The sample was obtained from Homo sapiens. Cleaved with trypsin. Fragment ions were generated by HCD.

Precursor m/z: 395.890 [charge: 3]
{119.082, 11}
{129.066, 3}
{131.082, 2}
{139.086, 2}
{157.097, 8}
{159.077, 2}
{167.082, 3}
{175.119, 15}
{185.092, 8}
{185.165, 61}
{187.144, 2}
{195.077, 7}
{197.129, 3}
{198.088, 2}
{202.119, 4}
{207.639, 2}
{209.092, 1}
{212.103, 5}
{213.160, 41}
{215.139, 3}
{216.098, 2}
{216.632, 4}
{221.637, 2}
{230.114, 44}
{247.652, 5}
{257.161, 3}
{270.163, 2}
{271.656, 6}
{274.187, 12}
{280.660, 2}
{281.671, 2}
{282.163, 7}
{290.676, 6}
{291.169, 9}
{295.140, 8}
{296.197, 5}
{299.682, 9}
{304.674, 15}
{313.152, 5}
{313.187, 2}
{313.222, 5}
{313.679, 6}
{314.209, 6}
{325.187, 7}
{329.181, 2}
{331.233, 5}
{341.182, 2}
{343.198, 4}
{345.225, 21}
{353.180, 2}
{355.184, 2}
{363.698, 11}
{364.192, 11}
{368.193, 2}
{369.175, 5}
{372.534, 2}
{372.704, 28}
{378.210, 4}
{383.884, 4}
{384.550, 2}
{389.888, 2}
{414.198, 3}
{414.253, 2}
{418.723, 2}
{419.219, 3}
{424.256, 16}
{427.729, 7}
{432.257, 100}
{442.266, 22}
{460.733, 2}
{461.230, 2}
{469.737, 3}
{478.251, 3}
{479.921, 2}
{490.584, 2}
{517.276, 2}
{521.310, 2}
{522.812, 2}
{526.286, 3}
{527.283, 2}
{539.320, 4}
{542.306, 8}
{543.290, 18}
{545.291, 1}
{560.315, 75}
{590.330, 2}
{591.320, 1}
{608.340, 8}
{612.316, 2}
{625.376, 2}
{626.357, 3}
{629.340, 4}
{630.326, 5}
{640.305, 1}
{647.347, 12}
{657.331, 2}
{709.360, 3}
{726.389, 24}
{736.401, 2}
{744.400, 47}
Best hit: VLTQPSQSAVR - almost certain, 99%
Theoretical neutral mass: 1184.6513 Da
Matched intensity: 81%
Bonds covered: 9 of 10
Protein's organism: Homo sapiens
Precursor neutral mass: 1184.648 Da
Order not shown by the fragments: V1-L2
Matched peaks: 131.082: internal SA-CO | 157.097: internal PS-CO | 159.077: internal SA | 167.082: internal PS-H2O | 175.119: y1 | 185.092: internal PS | 185.165: a2 | 187.144: internal LT-CO | 197.129: internal LT-H2O | 198.088: internal SQ-H2O | 202.119: internal TQ-CO | 212.103: internal TQ-H2O | 213.160: b2 | 215.139: internal LT | 216.098: internal SQ | 216.632: y4++ | 230.114: internal TQ | 257.161: y2-NH3 | 271.656: y5-H2O++ | 274.187: y2 | 280.660: y5++ | 295.140: internal QPS-H2O | 296.197: b3-H2O | 313.152: internal QPS | 314.209: b3 | 325.187: internal LTQ-H2O | 343.198: internal LTQ | 345.225: y3 | 363.698: y7-H2O++ | 364.192: y7-NH3++ | 372.704: y7++ | 389.888: p-H2O+++ | 414.198: internal TQPS | 424.256: b4-H2O | 427.729: y8-H2O++ | 432.257: y4 | 442.266: b4 | 478.251: y9-H2O++ | 521.310: b5-H2O | 539.320: b5 | 542.306: y5-H2O | 543.290: y5-NH3 | 560.315: y5 | 608.340: b6-H2O | 626.357: b6 | 629.340: y6-H2O | 630.326: y6-NH3 | 647.347: y6 | 726.389: y7-H2O | 736.401: b7-H2O | 744.400: y7